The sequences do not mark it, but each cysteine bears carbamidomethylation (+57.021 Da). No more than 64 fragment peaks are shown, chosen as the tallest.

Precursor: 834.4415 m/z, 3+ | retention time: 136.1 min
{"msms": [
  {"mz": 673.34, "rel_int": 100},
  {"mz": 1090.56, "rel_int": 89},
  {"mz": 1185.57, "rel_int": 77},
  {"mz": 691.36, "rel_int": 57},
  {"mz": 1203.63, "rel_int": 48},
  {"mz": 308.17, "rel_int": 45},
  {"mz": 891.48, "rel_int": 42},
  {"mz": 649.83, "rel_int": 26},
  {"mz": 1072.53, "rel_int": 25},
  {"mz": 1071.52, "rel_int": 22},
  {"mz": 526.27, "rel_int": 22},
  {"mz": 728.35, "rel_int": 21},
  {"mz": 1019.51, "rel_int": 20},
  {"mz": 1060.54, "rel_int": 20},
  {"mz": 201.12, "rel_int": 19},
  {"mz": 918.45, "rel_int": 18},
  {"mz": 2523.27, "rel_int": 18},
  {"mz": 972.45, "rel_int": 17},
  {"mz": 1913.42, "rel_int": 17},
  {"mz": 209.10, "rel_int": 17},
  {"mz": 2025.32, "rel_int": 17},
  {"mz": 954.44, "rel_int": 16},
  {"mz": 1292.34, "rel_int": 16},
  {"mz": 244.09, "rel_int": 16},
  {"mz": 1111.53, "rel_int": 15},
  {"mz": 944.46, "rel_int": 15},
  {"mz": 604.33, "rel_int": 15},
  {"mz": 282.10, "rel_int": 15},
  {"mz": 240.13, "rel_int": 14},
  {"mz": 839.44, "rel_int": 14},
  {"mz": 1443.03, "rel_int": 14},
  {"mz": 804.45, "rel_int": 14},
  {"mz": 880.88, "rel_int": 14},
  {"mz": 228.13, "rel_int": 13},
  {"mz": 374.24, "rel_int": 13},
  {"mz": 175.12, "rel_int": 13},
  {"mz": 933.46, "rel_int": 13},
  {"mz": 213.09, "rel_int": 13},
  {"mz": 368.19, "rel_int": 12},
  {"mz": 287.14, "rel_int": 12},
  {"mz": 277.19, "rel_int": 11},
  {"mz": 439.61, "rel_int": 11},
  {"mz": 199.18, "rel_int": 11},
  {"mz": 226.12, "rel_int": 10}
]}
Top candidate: AHVFAFPDSVNIIAQSLSTENIK (prob. 0.99)
Mods: none
Error: +2.6 ppm
Measured neutral mass: 2500.303 Da
Residues the ladder does not order: A1-H2, F4-A5, P7-S9, A14-Q15, T19-E20, N21-K23
Assignments: 201.12 (int. SL) | 209.10 (b2) | 213.09 (int. PD) | 228.13 (int. NI) | 244.09 (int. EN) | 287.14 (int. AQS) | 308.17 (b3) | 374.24 (y3) | 526.27 (b5) | 604.33 (y5) | 649.83 (b12++) | 673.34 (b6) | 691.36 (y6) | 804.45 (y7) | 891.48 (y8) | 944.46 (a9) | 954.44 (b9-H2O) | 972.45 (b9) | 1071.52 (b10) | 1090.56 (y10) | 1185.57 (b11)

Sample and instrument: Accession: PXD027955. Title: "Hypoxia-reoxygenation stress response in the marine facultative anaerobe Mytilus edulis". Sample organism: Mytilus edulis. The peptides come from proteins digested with trypsin. The spectra were recorded on Q Exactive.